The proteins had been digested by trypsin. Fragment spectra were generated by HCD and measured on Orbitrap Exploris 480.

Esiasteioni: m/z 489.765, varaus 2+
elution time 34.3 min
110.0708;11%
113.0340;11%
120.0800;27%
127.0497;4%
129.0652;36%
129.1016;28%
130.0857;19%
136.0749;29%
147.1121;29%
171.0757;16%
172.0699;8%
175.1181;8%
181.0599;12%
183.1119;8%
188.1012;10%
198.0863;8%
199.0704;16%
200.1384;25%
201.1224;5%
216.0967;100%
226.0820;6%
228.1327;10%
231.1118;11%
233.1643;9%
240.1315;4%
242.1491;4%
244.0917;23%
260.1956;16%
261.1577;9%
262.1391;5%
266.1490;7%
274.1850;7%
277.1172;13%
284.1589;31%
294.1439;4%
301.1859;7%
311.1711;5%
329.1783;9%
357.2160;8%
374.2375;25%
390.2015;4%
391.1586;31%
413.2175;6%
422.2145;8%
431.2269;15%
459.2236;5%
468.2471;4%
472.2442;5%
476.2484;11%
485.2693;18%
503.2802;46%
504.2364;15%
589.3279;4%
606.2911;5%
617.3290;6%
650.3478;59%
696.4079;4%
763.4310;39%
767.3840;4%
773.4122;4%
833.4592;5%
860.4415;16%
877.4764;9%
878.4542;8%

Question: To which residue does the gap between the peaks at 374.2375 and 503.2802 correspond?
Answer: They sit 129.0427 apart, and that matches glutamate (E) (residue mass 129.0426).

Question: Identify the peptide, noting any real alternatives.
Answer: TNLFENIK
Probability: 0.99

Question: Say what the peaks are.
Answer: {"120.0800": "immonium F", "129.1016": "y1-H2O", "130.0857": "y1-NH3", "147.1121": "y1", "188.1012": "a2", "198.0863": "b2-H2O", "199.0704": "b2-NH3", "200.1384": "int. NL-CO", "216.0967": "b2", "226.0820": "int. EN-H2O", "228.1327": "int. NL", "233.1643": "int. LF-CO", "244.0917": "int. EN", "260.1956": "y2", "261.1577": "int. LF", "277.1172": "int. FE", "301.1859": "a3", "311.1711": "b3-H2O", "329.1783": "b3", "374.2375": "y3", "390.2015": "int. LFE", "391.1586": "int. FEN", "459.2236": "b4-NH3", "476.2484": "b4", "485.2693": "y4-H2O", "503.2802": "y4", "650.3478": "y5", "763.4310": "y6", "860.4415": "y7-NH3", "877.4764": "y7"}

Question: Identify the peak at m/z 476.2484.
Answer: Ion b4 is the peak at m/z 476.2484: the first 4 residues (TNLF), charge 1+.

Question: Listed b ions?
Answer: b2, b3 and b4.